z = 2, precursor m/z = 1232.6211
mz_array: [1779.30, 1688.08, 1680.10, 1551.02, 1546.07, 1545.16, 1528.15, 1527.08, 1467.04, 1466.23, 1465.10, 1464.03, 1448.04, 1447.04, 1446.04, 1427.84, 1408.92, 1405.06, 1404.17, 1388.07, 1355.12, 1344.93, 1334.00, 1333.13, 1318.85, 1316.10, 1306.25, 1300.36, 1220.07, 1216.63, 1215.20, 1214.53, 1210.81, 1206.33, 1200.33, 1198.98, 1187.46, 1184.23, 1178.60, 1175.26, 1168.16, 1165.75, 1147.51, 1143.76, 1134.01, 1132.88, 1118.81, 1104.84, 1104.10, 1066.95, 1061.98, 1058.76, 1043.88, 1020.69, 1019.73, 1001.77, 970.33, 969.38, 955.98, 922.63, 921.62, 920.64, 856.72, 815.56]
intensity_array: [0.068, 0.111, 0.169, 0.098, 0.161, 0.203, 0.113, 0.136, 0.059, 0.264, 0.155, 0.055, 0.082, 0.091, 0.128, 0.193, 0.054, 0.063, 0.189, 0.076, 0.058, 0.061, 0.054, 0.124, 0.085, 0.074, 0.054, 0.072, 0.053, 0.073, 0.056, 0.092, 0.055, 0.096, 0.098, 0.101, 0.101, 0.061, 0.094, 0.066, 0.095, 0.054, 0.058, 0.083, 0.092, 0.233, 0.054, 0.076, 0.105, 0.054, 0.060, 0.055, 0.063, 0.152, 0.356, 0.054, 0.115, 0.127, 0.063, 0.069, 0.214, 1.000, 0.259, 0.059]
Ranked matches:
1) LGSEVTVVEFGDVIVPSM(+15.99)DAEVR	90%
Modifications: oxidation on M18 | Calculated monoisotopic mass: 2463.2203 Da | Precursor error: +3.0 ppm | Intensity explained: 44% | Backbone bonds with an ion: 6 of 22 | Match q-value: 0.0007 | Precursor neutral mass: 2463.228 Da
Peak identities: 920.64 y8, 1019.73 y9 +V, 1132.88 y10 +I, 1551.02 y14, 1680.10 y15 +E, 1118.81 b11, 1446.04 b14 +DVI, 1545.16 b15 +V, 1001.77 y9-18, 1043.88 b10-18, 1527.08 b15-18, 921.62 y8 iso1, 1020.69 y9 iso1, 1134.01 y10 iso1, 1447.04 b14 iso1, 1528.15 b15-18 iso1, 1546.07 b15 iso1

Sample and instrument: The biological material was derived from Selaginella moellendorffii. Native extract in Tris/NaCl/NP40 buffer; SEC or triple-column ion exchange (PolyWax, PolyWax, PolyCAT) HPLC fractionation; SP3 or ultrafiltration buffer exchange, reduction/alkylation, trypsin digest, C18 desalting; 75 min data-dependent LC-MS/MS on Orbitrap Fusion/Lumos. The sample: run type: fraction series; material: green tissue; extract: native protein extract, size exclusion chromatography; fraction: SEC fraction 12. For digestion, trypsin was used. Recorded on Orbitrap Fusion Lumos. The fragment scans are low resolution (about ±0.5 m/z).